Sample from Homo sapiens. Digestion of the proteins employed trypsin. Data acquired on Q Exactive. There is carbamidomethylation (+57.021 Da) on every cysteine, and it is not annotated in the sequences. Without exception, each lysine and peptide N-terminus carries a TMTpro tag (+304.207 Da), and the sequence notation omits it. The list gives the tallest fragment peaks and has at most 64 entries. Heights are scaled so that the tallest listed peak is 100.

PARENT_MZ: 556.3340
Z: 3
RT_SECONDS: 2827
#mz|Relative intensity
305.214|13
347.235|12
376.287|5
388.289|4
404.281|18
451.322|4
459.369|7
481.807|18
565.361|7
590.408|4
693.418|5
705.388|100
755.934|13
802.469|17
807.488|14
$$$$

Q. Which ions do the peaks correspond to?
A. 305.214 = cleaved tag; 376.287 = a1; 404.281 = b1; 451.322 = y1; 481.807 = y5^2; 565.361 = y2; 693.418 = y3; 705.388 = b3

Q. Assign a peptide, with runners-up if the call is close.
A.
  VWDLRQNK, confident

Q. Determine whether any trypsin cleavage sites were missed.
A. Cleavage did not occur after R5; the total is 1.

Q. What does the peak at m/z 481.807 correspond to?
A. m/z 481.807 represents y5^2, namely the last 5 residues (LRQNK), charge 2+.

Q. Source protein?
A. U5 small nuclear ribonucleoprotein 40 kDa protein (SNRNP40, Q96DI7), residues 219 to 226.